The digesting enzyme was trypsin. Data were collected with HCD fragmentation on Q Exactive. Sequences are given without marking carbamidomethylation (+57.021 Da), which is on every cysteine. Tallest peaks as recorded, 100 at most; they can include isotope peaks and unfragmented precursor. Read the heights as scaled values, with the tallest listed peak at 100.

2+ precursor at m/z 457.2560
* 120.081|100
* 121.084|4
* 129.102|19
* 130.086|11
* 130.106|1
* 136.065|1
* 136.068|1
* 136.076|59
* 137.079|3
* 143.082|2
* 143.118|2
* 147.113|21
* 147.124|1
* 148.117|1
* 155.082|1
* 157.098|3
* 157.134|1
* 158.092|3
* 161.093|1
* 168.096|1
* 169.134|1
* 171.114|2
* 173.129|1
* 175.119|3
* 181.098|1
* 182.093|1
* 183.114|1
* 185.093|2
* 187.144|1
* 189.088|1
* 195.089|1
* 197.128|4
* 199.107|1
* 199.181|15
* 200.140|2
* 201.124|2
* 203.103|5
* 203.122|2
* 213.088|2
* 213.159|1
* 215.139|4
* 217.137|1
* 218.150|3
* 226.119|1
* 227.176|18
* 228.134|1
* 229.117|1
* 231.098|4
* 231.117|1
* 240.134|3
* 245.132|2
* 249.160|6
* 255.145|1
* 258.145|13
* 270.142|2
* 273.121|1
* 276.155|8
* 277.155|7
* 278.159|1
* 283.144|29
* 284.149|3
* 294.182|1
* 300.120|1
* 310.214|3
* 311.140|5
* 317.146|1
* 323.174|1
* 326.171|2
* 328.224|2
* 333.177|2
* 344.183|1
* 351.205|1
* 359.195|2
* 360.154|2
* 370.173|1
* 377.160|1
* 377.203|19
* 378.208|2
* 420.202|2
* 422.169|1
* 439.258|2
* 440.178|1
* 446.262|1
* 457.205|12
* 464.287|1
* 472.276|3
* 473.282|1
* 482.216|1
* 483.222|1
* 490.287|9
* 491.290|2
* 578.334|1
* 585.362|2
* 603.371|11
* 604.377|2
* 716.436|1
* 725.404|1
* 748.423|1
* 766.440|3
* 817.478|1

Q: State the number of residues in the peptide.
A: Peptide length = 7 residues.

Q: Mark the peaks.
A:
120.081: imm. F
136.076: imm. Y
283.144: a2
147.113: y1
377.203: y3
129.102: y1-H2O
227.176: internal-LL
199.181: internal-LL-CO
258.145: y2-H2O
603.371: y5
130.086: y1-NH3
490.287: y4
276.155: y2
277.155: internal-YL
249.160: internal-YL-CO
311.140: b2
203.103: internal-TE-CO
121.084: imm. F isotope
231.098: internal-TE
197.128: internal-LT-H2O
215.139: internal-LT
766.440: y6
137.079: imm. Y isotope
472.276: y4-H2O
310.214: internal-LLT-H2O
284.149: a2 isotope
326.171: internal-LTE-H2O
328.224: internal-LLT
585.362: y5-H2O
359.195: y3-H2O
213.088: internal-TE-H2O
378.208: y3 isotope
604.377: y5 isotope
491.290: internal-YLLT
130.106: y1-H2O isotope
148.117: y1 isotope
473.282: y4-H2O isotope
187.144: internal-LT-CO
344.183: internal-LTE
278.159: internal-YL isotope
748.423: y6-H2O

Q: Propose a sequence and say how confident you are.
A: FYLLTEK
ID confidence: confident

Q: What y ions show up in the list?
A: y1, y2, y3, y4, y5 and y6.

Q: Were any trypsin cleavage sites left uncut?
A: Missed cleavages: none.